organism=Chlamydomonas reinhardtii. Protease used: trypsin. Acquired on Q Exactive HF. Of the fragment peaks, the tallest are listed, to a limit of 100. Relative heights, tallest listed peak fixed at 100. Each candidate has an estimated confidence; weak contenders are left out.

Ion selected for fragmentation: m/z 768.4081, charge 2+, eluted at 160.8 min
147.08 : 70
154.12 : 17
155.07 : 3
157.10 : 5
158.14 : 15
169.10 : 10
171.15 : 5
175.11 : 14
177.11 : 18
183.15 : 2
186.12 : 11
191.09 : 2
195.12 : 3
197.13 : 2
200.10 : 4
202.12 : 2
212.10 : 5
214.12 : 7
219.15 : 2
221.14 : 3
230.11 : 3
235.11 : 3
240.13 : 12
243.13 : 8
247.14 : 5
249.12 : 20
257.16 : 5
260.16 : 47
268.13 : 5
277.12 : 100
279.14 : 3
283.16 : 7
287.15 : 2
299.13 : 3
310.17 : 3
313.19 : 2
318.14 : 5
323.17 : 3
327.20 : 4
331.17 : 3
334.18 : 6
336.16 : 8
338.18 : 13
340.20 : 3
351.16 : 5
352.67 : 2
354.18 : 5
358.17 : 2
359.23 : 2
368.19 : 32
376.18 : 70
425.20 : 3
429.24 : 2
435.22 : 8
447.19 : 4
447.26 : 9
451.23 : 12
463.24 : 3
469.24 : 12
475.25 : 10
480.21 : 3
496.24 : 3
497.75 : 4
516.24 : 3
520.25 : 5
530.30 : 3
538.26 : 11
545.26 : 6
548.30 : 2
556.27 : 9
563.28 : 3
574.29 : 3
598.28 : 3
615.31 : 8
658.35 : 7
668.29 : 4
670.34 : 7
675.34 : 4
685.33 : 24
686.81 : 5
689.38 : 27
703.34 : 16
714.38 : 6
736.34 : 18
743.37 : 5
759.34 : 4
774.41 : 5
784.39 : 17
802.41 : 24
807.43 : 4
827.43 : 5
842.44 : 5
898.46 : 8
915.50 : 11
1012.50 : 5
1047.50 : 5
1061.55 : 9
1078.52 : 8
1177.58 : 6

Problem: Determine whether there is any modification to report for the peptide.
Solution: No, there is none to report.

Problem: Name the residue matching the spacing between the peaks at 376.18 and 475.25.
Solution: Observed 99.07, residue mass 99.07, matched to valine (V).

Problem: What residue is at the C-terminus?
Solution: Glutamine, symbol Q.

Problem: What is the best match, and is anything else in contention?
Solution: FEVVPAAQTSFVLQ [0.99]

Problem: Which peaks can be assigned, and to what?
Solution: 277.12 -> b(2), 147.08 -> y(1), 376.18 -> b(3), 260.16 -> y(2), 368.19 -> PAAQ internal, 249.12 -> a(2), 240.13 -> PAA internal, 469.24 -> PAAQT internal, 475.25 -> b(4), 447.26 -> a(4), 556.27 -> PAAQTS internal, 336.16 -> TSF internal, 435.22 -> TSFV internal, 243.13 -> y(2)-NH3, 334.18 -> SFV internal, 1177.58 -> b(11), 714.38 -> b(7), 318.14 -> TSF-H2O internal, 842.44 -> b(8), 1012.50 -> b(10)-H2O, 359.23 -> y(3), 358.17 -> b(3)-H2O

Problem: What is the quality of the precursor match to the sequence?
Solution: Against the calculated m/z of 768.4088, the error is -1.0 ppm.

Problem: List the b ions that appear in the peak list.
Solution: b2, b3, b4, b7, b8 and b11.